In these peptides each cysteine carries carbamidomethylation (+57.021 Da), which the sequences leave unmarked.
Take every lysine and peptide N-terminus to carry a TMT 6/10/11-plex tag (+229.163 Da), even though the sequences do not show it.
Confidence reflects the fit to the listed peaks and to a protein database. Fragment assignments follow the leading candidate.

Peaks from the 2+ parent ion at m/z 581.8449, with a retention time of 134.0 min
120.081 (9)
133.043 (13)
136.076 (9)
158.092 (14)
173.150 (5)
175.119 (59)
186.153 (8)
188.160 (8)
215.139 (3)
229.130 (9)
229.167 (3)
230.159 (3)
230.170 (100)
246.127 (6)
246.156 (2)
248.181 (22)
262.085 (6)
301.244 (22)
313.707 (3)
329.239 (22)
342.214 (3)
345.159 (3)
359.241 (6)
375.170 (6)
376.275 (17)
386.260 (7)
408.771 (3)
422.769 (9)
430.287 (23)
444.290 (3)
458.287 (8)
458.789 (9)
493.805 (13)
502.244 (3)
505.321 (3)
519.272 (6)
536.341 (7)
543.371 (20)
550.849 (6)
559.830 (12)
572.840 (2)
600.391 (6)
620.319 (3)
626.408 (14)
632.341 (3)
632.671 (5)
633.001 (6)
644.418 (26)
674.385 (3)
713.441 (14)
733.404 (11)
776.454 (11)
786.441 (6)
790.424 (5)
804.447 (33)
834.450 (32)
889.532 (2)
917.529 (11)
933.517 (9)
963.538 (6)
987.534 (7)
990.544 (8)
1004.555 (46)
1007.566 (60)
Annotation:
175.119: y1 +R
246.156: y2 +A
359.241: y3 +L
519.272: y4 +C
620.319: y5 +T
733.404: y6 +L
834.450: y7 +T
329.239: b1 +V
430.287: b2 +T
543.371: b3 +L
644.418: b4 +T
804.447: b5 +C
917.529: b6 +L
158.092: y1-NH3
229.130: y2-NH3
342.214: y3-NH3
502.244: y4-NH3
626.408: b4-H2O
786.441: b5-H2O
301.244: a1
776.454: a5
889.532: a6
572.840: precursor-H2O^2+
345.159: CLA internal
375.170: LTC internal
133.043: C(cam) immonium
230.170: tag ion
Plausible peptides:
1. VTLTCLAR: 0.99
Theoretical neutral mass: 1161.6743 Da
Mass error: +0.8 ppm
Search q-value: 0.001
Peptide ends: one end was not made by the enzyme

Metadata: Source species: Homo sapiens. Sample conditions: material: lung tissue; clinical group: never-smoker lung adenocarcinoma without EGFR or ALK alteration; extract: tryptic peptides, high-pH reversed-phase fraction, global proteome; fraction: 17. Protease used: trypsin. Fragment spectra were generated by HCD and measured on Q Exactive.